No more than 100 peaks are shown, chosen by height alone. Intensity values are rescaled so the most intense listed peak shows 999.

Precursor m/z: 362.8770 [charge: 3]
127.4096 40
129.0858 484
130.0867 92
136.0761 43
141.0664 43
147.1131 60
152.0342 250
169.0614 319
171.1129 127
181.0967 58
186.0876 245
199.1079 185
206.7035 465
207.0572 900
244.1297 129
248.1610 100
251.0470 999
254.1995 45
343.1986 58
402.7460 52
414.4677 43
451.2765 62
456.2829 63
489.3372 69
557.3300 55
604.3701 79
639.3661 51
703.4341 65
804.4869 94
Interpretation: GQPTVDKITK [almost certain]
PTMs: none
Molecular formula: C47H83N13O16
Error: +1.0 ppm
Cleavages seen: 7 of 9
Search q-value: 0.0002
Protein's organism: Pyrococcus furiosus
Precursor neutral mass: 1085.609 Da
Residues whose order the peaks leave open: G1-Q2, K7-I8
Fragment assignments:
- 130.0867: y1-NH3
- 147.1131: y1
- 169.0614: b2-NH3
- 186.0876: b2
- 248.1610: y2
- 343.1986: internal-VDK
- 402.7460: y7²⁺
- 451.2765: y8²⁺
- 456.2829: internal-VDKI
- 489.3372: y4
- 604.3701: y5
- 703.4341: y6
- 804.4869: y7

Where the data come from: Species sampled: Pyrococcus furiosus. Structure-function study of archaeal RNA polymerase and Spt4/5 in Pyrococcus furiosus. Affinity purification-mass spectrometry compared His-tagged RNA polymerase (rpoD-tagged strain) pulldowns with a His-tag-only control strain to identify interacting proteins, four replicates each. Recorded for this sample: strain: HisOnly; material: His-tag affinity eluate from cell lysate; genotype: plasmid expressing 6xHis-tag only; treatment: pulldown bait: His-tag only (control); time: 12 hours growth; medium: half-strength SME with yeast extract, peptone, pyruvate; setting: 95 °C, anaerobic. The digesting enzyme was trypsin. The measurements were made on Q Exactive HF.